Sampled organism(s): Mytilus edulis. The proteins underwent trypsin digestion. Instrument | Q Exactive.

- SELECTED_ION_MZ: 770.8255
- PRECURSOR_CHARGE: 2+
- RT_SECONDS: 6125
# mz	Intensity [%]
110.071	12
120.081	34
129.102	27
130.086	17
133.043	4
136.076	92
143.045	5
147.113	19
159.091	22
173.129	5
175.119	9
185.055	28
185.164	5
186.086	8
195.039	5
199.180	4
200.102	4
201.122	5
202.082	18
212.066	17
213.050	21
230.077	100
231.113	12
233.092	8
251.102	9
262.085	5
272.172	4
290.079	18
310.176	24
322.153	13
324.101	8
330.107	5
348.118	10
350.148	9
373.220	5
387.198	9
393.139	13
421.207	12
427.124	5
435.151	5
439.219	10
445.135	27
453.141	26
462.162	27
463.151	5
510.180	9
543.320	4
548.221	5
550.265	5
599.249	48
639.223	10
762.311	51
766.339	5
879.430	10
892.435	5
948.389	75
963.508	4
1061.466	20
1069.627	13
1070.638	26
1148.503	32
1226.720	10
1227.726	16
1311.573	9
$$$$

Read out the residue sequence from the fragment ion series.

The precursor at m/z 770.8255, charge 2+, has a neutral mass of 1539.636 Da.

y series, C-terminal residue first, counted from water plus a proton (19.018):
y1 147.113: +128.095 = K
y2 310.176: +163.063 = Y
y3 439.219: +129.043 = E
y4 599.249: +160.030 = C(+57.02)
y5 762.311: +163.062 = Y
y6 948.389: +186.078 = W
y7 1061.466: +113.077 = L/I
y8 1148.503: +87.037 = S
y9 1311.573: +163.070 = Y
Beyond the last y ion, up to the whole peptide (MH+): 229.07 = a gap that fits D + N (order open)

From a start of one proton (1.007), the b ions read from the N-terminal end:
b2 230.077: +229.070 = a gap that fits D + N (order open)
b3 393.139: +163.062 = Y

The steps fix [229.070]YSLWYC(+57.02)EYK, where a mass stands for residues that they leave open. Leu and Ile weigh the same, so both are written L.

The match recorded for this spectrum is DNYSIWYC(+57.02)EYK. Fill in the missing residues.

Gap 229.070 -> DN (229.070)
Whole peptide: calculated 1539.634 Da, measured 1539.636.

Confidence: confident
Labelled peaks: y1 = 147.113, y2 = 310.176, y3 = 439.219, y4 = 599.249, y5 = 762.311, y6 = 948.389, y7 = 1061.466, y8 = 1148.503, y9 = 1311.573, b2 = 230.077, b3 = 393.139, y1-H2O = 129.102, y1-NH3 = 130.086, y3-H2O = 421.207, b2-H2O = 212.066, b2-NH3 = 213.050, b4-H2O = 462.162, a2 = 202.082, int(SI-CO) = 173.129, int(SI) = 201.122, int(YS-H2O) = 233.092, int(YS) = 251.102, int(C(+57.02)E-CO) = 262.085, int(C(+57.02)E) = 290.079, int(WY-CO) = 322.153, int(YC(+57.02)) = 324.101, int(WY) = 350.148, int(YC(+57.02)E) = 453.141, int(WYC(+57.02)) = 510.180, int(YSIW) = 550.265, int(WYC(+57.02)E) = 639.223, imm C(cam) = 133.043, imm Y = 136.076, imm W = 159.091